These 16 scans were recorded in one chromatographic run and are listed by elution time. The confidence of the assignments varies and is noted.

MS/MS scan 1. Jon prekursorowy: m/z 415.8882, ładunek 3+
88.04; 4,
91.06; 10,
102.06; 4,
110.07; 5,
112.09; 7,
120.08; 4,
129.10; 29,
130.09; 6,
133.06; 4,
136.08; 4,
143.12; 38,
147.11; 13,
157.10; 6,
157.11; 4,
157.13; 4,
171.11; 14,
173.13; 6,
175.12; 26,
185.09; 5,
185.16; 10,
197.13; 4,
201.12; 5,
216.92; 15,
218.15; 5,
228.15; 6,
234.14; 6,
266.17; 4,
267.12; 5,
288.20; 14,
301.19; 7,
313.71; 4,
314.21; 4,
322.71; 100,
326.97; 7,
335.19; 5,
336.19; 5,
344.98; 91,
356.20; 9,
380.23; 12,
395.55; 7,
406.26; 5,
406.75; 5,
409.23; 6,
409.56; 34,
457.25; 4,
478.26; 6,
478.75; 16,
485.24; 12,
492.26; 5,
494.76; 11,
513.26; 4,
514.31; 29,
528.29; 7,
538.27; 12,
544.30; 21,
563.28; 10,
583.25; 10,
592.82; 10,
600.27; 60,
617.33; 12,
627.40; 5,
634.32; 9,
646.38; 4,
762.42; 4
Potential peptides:
1) AVSPEKAPMTSK, probability 0.98
PTMs: none; Intensity explained: 20%
Matched peaks: 102.06 [imm. E]; 129.10 [y1-H2O]; 130.09 [y1-NH3]; 143.12 [a2]; 147.11 [y1]; 171.11 [b2]; 234.14 [y2]; 335.19 [y3]; 494.76 [y9++]; 538.27 [y10++]; 563.28 [y5]; 634.32 [y6]; 762.42 [y7]

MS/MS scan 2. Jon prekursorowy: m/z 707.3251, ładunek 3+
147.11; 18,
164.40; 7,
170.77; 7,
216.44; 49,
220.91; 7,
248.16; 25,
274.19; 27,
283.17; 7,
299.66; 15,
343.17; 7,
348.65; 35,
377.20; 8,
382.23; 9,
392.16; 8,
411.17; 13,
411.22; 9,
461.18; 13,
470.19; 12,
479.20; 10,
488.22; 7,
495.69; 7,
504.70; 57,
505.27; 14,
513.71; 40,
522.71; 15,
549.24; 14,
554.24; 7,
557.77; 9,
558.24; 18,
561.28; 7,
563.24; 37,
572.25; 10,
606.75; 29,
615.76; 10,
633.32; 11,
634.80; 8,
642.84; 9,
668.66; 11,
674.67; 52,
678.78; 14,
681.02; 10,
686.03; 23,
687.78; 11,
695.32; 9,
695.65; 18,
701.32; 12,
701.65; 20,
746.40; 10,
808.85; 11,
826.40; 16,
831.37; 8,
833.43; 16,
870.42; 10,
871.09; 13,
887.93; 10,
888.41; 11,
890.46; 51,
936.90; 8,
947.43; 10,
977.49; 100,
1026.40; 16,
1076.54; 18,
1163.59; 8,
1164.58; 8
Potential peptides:
1) RRS[Phospho]TDSSSSVSGSLQQETK, probability 0.80
2) RRST[Phospho]DSSSSVSGSLQQETK, probability 0.15
The peaks do not settle the modification site.
Matched peaks, assuming the first: 147.11 [y1]; 248.16 [y2]; 299.66 [b5-H3PO4++]; 343.17 [b6-H3PO4++]; 348.65 [b5++]; 377.20 [y3]; 382.23 [b3-H3PO4]; 392.16 [b6++]; 470.19 [b8-H2O++]; 479.20 [b8++]; 505.27 [y4]; 513.71 [b9-H2O++]; 522.71 [b9++]; 563.24 [b4-H2O]; 572.25 [b10++]; 606.75 [b11-H2O++]; 615.76 [b11++]; 633.32 [y5]; 674.67 [prec-H3PO4+++]; 678.78 [b13-H2O++]; 687.78 [b13++]; 701.32 [prec-H2O+++]; 701.65 [prec-NH3+++]; 746.40 [y6]; 833.43 [y7]; 887.93 [b17-H3PO4++]; 890.46 [y8]; 936.90 [b17++]; 977.49 [y9]; 1026.40 [b9-H2O]; 1076.54 [y10]; 1163.59 [y11]; 1164.58 [y11 isotope]

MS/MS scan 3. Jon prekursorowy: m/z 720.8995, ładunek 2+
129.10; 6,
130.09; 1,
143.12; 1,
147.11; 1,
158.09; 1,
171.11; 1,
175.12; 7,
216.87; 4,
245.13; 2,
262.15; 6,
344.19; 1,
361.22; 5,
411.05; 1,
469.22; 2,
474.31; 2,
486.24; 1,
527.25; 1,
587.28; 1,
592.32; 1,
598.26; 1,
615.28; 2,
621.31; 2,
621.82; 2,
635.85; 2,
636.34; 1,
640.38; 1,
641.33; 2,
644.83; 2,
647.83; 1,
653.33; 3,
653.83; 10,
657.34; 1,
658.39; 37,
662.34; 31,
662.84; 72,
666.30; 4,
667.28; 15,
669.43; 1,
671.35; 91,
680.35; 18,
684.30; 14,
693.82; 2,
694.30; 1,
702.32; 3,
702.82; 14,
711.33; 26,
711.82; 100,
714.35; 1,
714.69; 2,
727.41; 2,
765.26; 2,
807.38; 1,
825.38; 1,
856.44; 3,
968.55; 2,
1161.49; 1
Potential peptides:
1) GLSSQNGQLRGPVK, probability 0.35
Matched peaks: 129.10 [y1-H2O]; 130.09 [y1-NH3]; 143.12 [a2]; 147.11 [y1]; 171.11 [b2]; 587.28 [b6]; 635.85 [y12++]; 669.43 [y6]; 968.55 [y9]

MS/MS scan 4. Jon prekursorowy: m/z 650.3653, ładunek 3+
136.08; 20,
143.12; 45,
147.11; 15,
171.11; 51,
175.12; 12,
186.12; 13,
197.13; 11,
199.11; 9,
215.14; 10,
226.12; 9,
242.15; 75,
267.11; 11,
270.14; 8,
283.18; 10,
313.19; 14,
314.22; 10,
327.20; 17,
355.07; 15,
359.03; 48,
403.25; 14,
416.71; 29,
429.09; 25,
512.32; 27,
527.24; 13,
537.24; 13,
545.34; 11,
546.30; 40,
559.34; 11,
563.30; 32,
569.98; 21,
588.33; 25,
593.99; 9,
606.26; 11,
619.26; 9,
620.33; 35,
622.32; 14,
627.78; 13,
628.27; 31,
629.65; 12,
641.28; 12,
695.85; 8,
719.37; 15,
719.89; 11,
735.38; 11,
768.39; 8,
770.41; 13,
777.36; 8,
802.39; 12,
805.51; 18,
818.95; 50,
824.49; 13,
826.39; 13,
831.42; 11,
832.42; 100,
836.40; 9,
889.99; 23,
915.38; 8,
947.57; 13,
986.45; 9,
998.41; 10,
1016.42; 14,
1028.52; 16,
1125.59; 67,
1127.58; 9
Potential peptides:
1) AVAAPTKGKPPVPN[Deamidated]STVSAR, probability 0.90
PTMs: deamidation on N14; Intensity explained: 56%
Matched peaks: 143.12 [a2]; 171.11 [b2]; 175.12 [y1]; 186.12 [int KG]; 197.13 [int PV]; 199.11 [int PT]; 242.15 [b3]; 270.14 [int APT]; 283.18 [int GKP]; 313.19 [b4]; 314.22 [int KGK]; 327.20 [int PTK]; 416.71 [y8++]; 512.32 [int PTKGK]; 559.34 [b12++]; 563.30 [y11++]; 569.98 [y17+++]; 620.33 [y6]; 719.89 [y14++]; 818.95 [y16++]; 824.49 [b9]; 832.42 [y8]; 889.99 [y18++]; 1028.52 [y10]; 1125.59 [y11]

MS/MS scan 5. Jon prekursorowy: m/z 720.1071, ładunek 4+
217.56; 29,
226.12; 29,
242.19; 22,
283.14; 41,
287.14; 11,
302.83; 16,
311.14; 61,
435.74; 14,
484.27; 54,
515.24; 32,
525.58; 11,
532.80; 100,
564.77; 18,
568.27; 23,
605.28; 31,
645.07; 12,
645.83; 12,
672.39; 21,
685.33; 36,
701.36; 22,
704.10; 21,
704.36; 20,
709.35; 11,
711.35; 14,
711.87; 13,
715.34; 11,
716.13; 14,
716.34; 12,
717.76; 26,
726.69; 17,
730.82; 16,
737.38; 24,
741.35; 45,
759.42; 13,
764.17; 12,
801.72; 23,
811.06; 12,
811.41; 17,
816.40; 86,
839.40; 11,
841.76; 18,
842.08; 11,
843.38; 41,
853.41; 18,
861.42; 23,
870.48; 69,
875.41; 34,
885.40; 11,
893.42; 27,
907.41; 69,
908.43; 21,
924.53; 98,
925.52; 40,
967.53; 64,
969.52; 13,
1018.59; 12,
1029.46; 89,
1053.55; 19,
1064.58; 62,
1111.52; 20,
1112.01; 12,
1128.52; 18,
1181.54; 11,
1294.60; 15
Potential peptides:
1) M[Oxidation]LKPQPPQQTS[Phospho]QPQQPPPTQQAVAR, probability 0.35
2) M[Oxidation]LKPQPPQQT[Phospho]SQPQQPPPTQQAVAR, probability 0.10
3) MLKPQP[Oxidation]PQQT[Phospho]SQPQQPPPTQQAVAR, probability 0.05
4) MLKPQPP[Oxidation]QQT[Phospho]SQPQQPPPTQQAVAR, probability 0.05
The peaks do not settle the modification site.
Matched peaks, assuming the first: 435.74 [y8++]; 484.27 [y9++]; 532.80 [y10++]; 672.39 [y6]; 704.10 [prec-CH4SO++++]; 704.36 [prec-CH4SO++++ isotope]; 730.82 [b12++]; 843.38 [b14++]; 870.48 [y8]; 907.41 [b15++]; 967.53 [y9]; 1064.58 [y10]

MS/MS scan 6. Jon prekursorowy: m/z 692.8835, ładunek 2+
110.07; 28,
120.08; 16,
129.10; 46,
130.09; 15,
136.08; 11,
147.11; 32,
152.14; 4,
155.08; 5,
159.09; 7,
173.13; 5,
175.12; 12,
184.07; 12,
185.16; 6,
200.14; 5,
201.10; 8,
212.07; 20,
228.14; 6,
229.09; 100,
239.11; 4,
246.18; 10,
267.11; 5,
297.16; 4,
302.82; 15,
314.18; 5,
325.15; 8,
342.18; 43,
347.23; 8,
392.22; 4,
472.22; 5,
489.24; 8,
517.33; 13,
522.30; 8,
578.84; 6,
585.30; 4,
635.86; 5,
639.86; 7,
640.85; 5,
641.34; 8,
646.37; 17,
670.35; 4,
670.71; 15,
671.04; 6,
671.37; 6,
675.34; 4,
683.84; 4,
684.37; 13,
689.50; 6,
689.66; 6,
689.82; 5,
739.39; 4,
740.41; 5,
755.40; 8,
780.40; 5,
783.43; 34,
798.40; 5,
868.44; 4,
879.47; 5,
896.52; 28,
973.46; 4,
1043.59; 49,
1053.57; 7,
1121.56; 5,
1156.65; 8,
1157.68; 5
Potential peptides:
1) NNIFLHEGLTVK, probability 0.99
PTMs: none; Intensity explained: 72%
Matched peaks: 110.07 [imm. H]; 120.08 [imm. F]; 129.10 [y1-H2O]; 130.09 [y1-NH3]; 147.11 [y1]; 200.14 [int NI-CO]; 201.10 [a2]; 212.07 [b2-NH3]; 228.14 [int NI]; 229.09 [b2]; 239.11 [int HE-CO]; 246.18 [y2]; 267.11 [int HE]; 314.18 [a3]; 325.15 [b3-NH3]; 342.18 [b3]; 347.23 [y3]; 392.22 [y7++]; 472.22 [b4-NH3]; 489.24 [b4]; 517.33 [y5]; 522.30 [y9++]; 578.84 [y10++]; 585.30 [b5-NH3]; 635.86 [y11++]; 646.37 [y6]; 684.37 [prec-NH3++]; 739.39 [b6]; 783.43 [y7]; 868.44 [b7]; 896.52 [y8]; 1043.59 [y9]

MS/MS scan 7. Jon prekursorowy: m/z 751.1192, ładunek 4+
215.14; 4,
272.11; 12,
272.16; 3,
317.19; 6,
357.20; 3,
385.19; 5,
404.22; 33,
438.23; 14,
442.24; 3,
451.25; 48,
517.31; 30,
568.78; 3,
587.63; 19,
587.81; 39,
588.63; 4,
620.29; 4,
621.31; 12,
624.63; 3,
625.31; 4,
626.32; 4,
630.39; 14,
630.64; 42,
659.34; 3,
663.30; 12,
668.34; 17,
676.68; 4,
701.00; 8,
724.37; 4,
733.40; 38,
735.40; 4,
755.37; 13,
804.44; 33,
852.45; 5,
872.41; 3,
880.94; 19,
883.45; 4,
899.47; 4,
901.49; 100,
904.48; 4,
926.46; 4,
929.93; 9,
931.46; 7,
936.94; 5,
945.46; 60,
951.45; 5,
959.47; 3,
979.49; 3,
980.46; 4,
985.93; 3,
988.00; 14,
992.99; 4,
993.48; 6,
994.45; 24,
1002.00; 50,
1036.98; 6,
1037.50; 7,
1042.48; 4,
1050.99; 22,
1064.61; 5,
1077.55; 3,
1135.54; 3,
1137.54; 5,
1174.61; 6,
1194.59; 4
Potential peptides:
1) IERSAS[Phospho]EPSLHRTQADELPACLLSAAR, probability 0.55
2) IERS[Phospho]ASEPSLHRTQADELPACLLSAAR, probability 0.35
The peaks do not settle the modification site.
Matched peaks, assuming the first: 215.14 [a2]; 272.11 [int PAC]; 272.16 [int LSA]; 317.19 [y3]; 385.19 [int LPAC]; 404.22 [y4]; 442.24 [y9-H2O++]; 451.25 [y9++]; 517.31 [y5]; 620.29 [b16+++]; 621.31 [y12-NH3++]; 626.32 [b6-H3PO4]; 630.39 [y6]; 663.30 [b17+++]; 701.00 [b18+++]; 733.40 [y7]; 755.37 [b7-H3PO4]; 804.44 [y8]; 872.41 [b15++]; 880.94 [b16-H3PO4++]; 901.49 [y9]; 929.93 [b16++]; 945.46 [b17-H3PO4++]; 985.93 [b17-NH3++]; 994.45 [b17++]; 1002.00 [b18-H3PO4++]; 1042.48 [b18-NH3++]; 1050.99 [b18++]

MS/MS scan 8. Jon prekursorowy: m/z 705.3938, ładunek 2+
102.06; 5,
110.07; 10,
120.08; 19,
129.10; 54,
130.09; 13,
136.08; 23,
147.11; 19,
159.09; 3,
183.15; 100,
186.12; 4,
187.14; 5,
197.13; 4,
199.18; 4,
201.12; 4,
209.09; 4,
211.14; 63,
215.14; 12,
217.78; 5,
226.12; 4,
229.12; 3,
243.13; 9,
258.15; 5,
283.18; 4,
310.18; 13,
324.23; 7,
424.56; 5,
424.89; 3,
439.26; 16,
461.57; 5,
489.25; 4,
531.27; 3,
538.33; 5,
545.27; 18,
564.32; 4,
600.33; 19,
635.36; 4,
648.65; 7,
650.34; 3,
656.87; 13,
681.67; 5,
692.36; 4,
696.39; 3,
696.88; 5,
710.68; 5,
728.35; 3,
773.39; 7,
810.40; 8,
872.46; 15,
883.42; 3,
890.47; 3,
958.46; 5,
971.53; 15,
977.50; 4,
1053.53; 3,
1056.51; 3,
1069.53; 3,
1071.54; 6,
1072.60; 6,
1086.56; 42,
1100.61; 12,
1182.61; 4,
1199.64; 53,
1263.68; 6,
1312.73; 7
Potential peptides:
1) PIIDVVRSGYYK, probability 0.99
PTMs: none; Intensity explained: 71%
Matched peaks: 129.10 [y1-H2O]; 130.09 [y1-NH3]; 136.08 [imm. Y]; 147.11 [y1]; 183.15 [a2]; 201.12 [int ID-CO]; 211.14 [b2]; 229.12 [int ID]; 310.18 [y2]; 324.23 [b3]; 439.26 [b4]; 600.33 [y10++]; 656.87 [y11++]; 696.39 [prec-H2O++]; 696.88 [prec-NH3++]; 773.39 [y6]; 872.46 [y7]; 971.53 [y8]; 1069.53 [y9-NH3]; 1086.56 [y9]; 1100.61 [b10]; 1182.61 [y10-NH3]; 1199.64 [y10]; 1263.68 [b11]; 1312.73 [y11]

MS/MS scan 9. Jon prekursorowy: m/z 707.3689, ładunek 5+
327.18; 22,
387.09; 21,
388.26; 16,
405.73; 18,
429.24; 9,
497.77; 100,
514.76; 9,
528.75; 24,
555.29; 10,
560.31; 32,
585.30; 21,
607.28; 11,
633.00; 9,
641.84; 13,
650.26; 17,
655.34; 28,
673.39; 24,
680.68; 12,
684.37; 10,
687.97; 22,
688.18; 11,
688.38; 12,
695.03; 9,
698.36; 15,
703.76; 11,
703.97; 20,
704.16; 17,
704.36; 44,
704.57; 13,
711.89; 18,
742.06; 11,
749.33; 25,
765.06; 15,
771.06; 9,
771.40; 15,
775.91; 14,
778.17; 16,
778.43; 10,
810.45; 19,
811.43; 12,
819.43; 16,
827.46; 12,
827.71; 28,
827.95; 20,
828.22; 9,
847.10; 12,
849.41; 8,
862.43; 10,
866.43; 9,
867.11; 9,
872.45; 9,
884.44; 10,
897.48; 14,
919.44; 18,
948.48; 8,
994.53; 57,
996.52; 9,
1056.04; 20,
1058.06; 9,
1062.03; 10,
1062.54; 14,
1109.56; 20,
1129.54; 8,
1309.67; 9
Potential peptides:
1) RTS[Phospho]PQVLGHILKPGTTESGALSLDPSHIGDLQK, probability 0.90
2) RT[Phospho]SPQVLGHILKPGTTESGALSLDPSHIGDLQK, probability 0.10
The peaks do not settle the modification site.
PTMs: phosphorylation on S3; Intensity explained: 67%
Matched peaks, assuming the first: 327.18 [b3-H3PO4]; 388.26 [y3]; 405.73 [y7++]; 429.24 [int LSLD]; 497.77 [y9++]; 528.75 [b9++]; 555.29 [y10++]; 560.31 [y5]; 585.30 [b10++]; 607.28 [int PSHIGD]; 641.84 [b11++]; 650.26 [b5]; 655.34 [y12++]; 673.39 [y6]; 680.68 [b19+++]; 703.76 [prec-H2O^5]; 703.97 [prec-NH3^5]; 704.36 [b20+++]; 711.89 [y13++]; 742.06 [b21+++]; 749.33 [b6]; 771.06 [b22+++]; 771.40 [b22+++ isotope]; 775.91 [y15++]; 810.45 [y7]; 819.43 [y16++]; 847.10 [b24+++]; 862.43 [b7]; 897.48 [y8]; 919.44 [b8]; 948.48 [b17++]; 994.53 [y9]; 1056.04 [b20++]; 1062.03 [y21++]; 1109.56 [y10]; 1309.67 [y12]

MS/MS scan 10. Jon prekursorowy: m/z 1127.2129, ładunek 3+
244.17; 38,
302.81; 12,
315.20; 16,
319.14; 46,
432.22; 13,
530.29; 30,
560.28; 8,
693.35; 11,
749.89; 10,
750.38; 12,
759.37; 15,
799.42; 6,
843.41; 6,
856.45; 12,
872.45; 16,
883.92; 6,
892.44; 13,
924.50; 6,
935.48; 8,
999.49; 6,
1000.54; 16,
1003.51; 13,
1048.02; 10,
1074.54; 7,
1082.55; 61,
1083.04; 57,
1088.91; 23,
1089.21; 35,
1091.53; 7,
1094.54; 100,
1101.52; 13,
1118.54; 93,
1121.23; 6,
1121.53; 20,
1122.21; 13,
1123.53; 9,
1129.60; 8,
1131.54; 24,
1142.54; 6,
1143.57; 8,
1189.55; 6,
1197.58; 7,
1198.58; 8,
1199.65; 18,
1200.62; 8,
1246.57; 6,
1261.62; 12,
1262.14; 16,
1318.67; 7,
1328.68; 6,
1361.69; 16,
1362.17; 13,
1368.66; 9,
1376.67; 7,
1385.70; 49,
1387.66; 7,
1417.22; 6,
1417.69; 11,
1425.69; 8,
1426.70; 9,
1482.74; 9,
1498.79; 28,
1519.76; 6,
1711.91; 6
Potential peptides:
1) NGFIQSLKDDPS[Phospho]QSANVLGEAQKLNDSQAPK, probability 0.75
2) NGFIQSLKDDPSQS[Phospho]ANVLGEAQKLNDSQAPK, probability 0.20
The peaks do not settle the modification site.
Matched peaks, assuming the first: 244.17 [y2]; 315.20 [y3]; 319.14 [b3]; 432.22 [b4]; 530.29 [y5]; 560.28 [b5]; 693.35 [y13++]; 749.89 [y14++]; 759.37 [y7]; 799.42 [y15++]; 856.45 [y16++]; 872.45 [y8]; 892.44 [b17-H3PO4++]; 935.48 [y18++]; 1000.54 [y9]; 1003.51 [b9]; 1082.55 [y21-H3PO4++]; 1094.54 [prec-H3PO4+++]; 1101.52 [b10-NH3]; 1118.54 [b10]; 1121.53 [prec-NH3+++]; 1131.54 [y21++]; 1197.58 [b11-H2O]; 1198.58 [b11-NH3]; 1199.65 [y11]; 1246.57 [y23++]; 1261.62 [y24-H3PO4++]; 1262.14 [b24-H3PO4++]; 1328.68 [y12]; 1361.69 [y26-H3PO4++]; 1368.66 [y13-NH3]; 1376.67 [b26-H3PO4++]; 1385.70 [y13]; 1425.69 [b26++]; 1498.79 [y14]; 1519.76 [b29-H3PO4++]; 1711.91 [y16]

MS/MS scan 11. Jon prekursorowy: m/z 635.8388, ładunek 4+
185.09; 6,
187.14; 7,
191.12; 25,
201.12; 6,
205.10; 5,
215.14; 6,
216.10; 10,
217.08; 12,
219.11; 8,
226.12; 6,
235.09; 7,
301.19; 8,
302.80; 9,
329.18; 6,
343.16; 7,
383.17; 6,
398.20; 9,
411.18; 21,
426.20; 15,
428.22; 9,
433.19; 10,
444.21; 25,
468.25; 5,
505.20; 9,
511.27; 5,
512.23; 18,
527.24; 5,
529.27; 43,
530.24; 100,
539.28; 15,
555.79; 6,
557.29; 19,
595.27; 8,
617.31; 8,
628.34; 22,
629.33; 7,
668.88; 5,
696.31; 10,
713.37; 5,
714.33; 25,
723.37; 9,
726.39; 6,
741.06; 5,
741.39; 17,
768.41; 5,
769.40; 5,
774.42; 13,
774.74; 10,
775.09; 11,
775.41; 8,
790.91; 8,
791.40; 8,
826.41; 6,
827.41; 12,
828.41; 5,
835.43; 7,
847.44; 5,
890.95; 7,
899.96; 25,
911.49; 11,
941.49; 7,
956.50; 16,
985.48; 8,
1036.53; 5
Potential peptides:
1) AFTMDILRHKDIIDELVTSGHK via the M+1 peak, probability 0.90
PTMs: none; Intensity explained: 30%
Matched peaks: 191.12 [a2]; 219.11 [b2]; 383.17 [int TSGH]; 428.22 [y4]; 433.19 [b4-H2O]; 511.27 [y5-H2O]; 529.27 [y5]; 557.29 [b14+++]; 628.34 [y6]; 774.42 [y20+++]; 835.43 [b14++]; 890.95 [b15-H2O++]; 899.96 [b15++]; 956.50 [b16++]; 985.48 [y9]

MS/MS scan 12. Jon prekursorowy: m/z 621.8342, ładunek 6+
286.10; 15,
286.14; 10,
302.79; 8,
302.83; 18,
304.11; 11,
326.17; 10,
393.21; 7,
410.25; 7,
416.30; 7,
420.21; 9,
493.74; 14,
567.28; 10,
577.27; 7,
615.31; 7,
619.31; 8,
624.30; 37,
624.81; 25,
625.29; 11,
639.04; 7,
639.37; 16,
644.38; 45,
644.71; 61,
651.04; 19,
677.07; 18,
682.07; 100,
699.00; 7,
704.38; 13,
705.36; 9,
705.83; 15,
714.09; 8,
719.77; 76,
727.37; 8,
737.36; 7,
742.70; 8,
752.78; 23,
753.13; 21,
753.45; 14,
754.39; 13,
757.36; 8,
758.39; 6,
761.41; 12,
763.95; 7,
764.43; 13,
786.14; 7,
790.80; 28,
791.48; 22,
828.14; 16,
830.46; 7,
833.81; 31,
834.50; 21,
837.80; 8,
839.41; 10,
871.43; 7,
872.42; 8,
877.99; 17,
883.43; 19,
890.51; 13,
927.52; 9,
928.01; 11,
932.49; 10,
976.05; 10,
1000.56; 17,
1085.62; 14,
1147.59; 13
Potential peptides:
1) M[Oxidation]HTRSPIFFNYLYSPVEVEALKPNVNVSSLKK via the M+2 peak, probability 0.80
2) MHTRSP[Oxidation]IFFNYLYSPVEVEALKPNVNVSSLKK via the M+2 peak, probability 0.05
The peaks do not settle the modification site.
Matched peaks, assuming the first: 420.21 [b7++]; 493.74 [b8++]; 567.28 [b9++]; 624.30 [b10++]; 651.04 [y18+++]; 705.83 [b11++]; 763.95 [y14++]; 839.41 [b7]; 877.99 [y16++]; 927.52 [y17++]; 928.01 [y17++ isotope]; 976.05 [y18++]; 1085.62 [y10]

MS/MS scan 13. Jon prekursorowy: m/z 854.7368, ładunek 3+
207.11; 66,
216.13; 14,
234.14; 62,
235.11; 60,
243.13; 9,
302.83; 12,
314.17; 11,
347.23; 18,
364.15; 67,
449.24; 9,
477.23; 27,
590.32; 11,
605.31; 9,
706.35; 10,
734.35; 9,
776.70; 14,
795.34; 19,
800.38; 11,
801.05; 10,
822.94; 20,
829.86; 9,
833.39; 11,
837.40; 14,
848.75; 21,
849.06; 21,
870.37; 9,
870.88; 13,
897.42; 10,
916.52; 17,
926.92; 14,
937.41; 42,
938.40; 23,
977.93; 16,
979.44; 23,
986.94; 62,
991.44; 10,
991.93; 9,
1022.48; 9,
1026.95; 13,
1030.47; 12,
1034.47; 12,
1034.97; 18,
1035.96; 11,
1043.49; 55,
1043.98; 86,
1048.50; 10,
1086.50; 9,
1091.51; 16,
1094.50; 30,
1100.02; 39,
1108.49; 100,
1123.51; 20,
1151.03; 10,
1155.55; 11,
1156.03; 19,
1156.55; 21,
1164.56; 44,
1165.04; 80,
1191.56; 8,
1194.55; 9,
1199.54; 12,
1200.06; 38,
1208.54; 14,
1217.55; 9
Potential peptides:
1) YAELLVSQGVVNQPEYEEEISK and a calcium ion in place of two protons (+37.947 Da), position not fixed by the fragments, probability 0.90
Matched peaks: 207.11 [a2]; 216.13 [y2-H2O]; 234.14 [y2]; 235.11 [b2]; 243.13 [int EL]; 314.17 [int AEL]; 347.23 [y3]; 364.15 [b3]; 449.24 [a4]; 477.23 [b4]; 590.32 [b5]; 605.31 [y5]; 734.35 [y6]; 776.70 [y20+++]; 800.38 [y21+++]; 829.86 [y14++]; 849.06 [prec-NH3+++]; 897.42 [y7]; 937.41 [y16++]; 977.93 [y17-H2O++]; 986.94 [y17++]; 1034.97 [y18-NH3++]; 1043.49 [y18++]; 1043.98 [y18++ isotope]; 1091.51 [y19-NH3++]; 1100.02 [y19++]; 1155.55 [y20-H2O++]; 1156.03 [y20-NH3++]; 1164.56 [y20++]; 1191.56 [y21-NH3++]; 1200.06 [y21++]

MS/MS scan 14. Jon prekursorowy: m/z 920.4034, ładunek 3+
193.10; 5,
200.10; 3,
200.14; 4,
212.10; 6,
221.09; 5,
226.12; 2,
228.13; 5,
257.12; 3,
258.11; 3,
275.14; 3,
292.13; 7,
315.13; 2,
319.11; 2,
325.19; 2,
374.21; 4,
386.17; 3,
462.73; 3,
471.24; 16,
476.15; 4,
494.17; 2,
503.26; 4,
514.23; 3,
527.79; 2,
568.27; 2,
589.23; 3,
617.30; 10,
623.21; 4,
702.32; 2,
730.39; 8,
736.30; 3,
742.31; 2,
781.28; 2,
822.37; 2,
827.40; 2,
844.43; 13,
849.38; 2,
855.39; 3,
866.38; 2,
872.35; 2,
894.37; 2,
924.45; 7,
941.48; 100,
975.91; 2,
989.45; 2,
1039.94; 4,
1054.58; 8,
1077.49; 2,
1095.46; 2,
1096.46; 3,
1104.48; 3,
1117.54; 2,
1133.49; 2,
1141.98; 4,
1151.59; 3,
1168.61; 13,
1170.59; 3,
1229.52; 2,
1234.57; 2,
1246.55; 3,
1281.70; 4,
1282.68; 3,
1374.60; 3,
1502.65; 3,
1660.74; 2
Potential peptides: unknown

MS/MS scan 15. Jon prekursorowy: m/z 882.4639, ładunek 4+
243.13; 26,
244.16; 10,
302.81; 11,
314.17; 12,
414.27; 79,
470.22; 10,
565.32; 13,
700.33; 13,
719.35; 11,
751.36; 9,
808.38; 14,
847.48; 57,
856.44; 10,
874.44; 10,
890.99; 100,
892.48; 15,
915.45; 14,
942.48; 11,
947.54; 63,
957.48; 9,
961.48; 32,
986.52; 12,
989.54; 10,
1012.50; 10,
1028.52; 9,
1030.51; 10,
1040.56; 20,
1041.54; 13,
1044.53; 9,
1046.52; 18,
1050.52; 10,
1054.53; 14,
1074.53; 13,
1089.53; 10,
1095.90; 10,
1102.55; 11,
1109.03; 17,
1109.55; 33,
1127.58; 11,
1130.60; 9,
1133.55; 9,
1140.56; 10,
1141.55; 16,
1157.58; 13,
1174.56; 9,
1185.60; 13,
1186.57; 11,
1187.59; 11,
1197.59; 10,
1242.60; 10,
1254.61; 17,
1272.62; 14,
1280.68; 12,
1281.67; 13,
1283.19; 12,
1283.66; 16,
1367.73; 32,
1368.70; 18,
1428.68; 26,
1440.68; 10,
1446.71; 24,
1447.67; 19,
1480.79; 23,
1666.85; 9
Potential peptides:
1) IEAFLSHYPVDSSWISPELRLQSDDILPLGK via the M+1 peak, probability 0.90
PTMs: none; Intensity explained: 44%
Matched peaks: 243.13 [b2]; 314.17 [b3]; 414.27 [y4]; 565.32 [y15+++]; 847.48 [y15++]; 890.99 [y16++]; 947.54 [y17++]; 961.48 [b8]; 1040.56 [y18++]; 1254.61 [b11-H2O]; 1272.62 [b11]; 1283.19 [y23++]; 1428.68 [b13-H2O]; 1446.71 [b13]

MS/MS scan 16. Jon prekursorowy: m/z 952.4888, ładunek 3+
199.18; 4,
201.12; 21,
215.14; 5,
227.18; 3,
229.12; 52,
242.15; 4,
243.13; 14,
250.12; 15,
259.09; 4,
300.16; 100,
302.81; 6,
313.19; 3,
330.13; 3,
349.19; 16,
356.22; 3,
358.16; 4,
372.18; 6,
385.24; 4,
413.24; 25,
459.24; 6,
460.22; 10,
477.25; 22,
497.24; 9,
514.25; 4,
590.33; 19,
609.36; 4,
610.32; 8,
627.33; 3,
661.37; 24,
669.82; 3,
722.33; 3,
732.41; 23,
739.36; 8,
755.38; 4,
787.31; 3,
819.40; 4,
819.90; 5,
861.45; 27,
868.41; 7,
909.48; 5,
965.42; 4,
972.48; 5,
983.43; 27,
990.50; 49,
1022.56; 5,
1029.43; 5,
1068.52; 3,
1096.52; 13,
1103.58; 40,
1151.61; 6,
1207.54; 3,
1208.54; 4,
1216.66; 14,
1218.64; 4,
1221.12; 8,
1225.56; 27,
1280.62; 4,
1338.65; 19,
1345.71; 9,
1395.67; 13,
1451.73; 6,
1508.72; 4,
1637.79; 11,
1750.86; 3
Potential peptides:
1) DLALPVGNELEEDLEILEEAALQVCK via the M+2 peak, probability 0.99
PTMs: none; Intensity explained: 77%
Matched peaks: 199.18 [int IL-CO]; 201.12 [a2]; 215.14 [int EL-CO]; 227.18 [int IL]; 229.12 [b2]; 242.15 [int LQ]; 243.13 [int EL]; 250.12 [y2]; 259.09 [int EE]; 300.16 [b3]; 313.19 [int ALQ]; 330.13 [int EEA]; 349.19 [y3]; 356.22 [int LEI]; 358.16 [int EDL]; 372.18 [int ELE]; 385.24 [a4]; 413.24 [b4]; 459.24 [y4-H2O]; 460.22 [y4-NH3]; 477.25 [y4]; 497.24 [int PVGNE]; 590.33 [y5]; 609.36 [b6]; 610.32 [int PVGNEL]; 661.37 [y6]; 732.41 [y7]; 861.45 [y8]; 909.48 [b9]; 972.48 [y9-H2O]; 990.50 [y9]; 1022.56 [b10]; 1103.58 [y10]; 1216.66 [y11]; 1221.12 [y22++]; 1345.71 [y12]; 1395.67 [b13]; 1637.79 [b15]; 1750.86 [b16]

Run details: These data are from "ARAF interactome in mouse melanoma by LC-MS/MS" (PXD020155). Species sampled: Mus musculus. Conditions of this sample: strain: NRAS-mutated mouse melanoma cells; material: cultured melanoma cells; medium: HAM F-12 with 10% fetal bovine serum; extract: anti-ARAF immunoprecipitation, on-bead tryptic digest. The peptides result from digestion with trypsin. These are HCD spectra acquired on Q Exactive HF-X.